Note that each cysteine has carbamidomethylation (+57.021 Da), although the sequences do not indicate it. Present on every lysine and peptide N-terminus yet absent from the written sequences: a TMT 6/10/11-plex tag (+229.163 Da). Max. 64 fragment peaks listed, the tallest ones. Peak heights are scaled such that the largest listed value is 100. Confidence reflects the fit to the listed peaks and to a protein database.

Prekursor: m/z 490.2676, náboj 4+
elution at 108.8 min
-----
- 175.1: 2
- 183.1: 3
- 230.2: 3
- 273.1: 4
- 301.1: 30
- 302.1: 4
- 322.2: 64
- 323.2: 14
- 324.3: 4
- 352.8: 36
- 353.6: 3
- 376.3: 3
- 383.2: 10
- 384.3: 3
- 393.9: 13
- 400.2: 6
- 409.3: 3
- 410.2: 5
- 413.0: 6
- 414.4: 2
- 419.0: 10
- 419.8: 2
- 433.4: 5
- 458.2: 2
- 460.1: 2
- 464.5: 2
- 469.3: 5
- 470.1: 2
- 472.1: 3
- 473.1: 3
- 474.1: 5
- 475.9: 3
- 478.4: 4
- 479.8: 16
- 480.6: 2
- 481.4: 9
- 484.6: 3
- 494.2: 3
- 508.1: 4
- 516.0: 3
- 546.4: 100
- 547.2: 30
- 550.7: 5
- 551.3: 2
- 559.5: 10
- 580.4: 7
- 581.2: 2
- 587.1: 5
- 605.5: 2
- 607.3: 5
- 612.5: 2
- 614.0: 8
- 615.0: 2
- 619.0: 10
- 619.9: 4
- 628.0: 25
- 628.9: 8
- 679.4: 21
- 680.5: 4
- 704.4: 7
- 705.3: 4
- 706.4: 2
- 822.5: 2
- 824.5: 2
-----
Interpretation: RLTADMISHPLGDFR, probability 99%
Precursor mass error: +0.3 ppm; Share of listed intensity explained: 57%; Species: Homo sapiens
Ions assigned:
175.1	y1
301.1	b3²⁺
322.2	y2
352.8	y6²⁺
393.9	b5²⁺
419.0	b9³⁺
481.4	b2-H2O or y13-H2O³⁺
494.2	y4
546.4	b13³⁺
559.5	b8²⁺
607.3	y5
619.0	b9-H2O²⁺
628.0	b9²⁺
704.4	y6
705.3	y6 iso1

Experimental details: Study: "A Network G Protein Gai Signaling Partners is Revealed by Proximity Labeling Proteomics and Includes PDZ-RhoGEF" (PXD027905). The sample under study is from Homo sapiens. Proteins were digested with trypsin. Instrument = Orbitrap Fusion; fragmentation = CID. Low-resolution MS/MS; allow 0.5 m/z on fragment masses.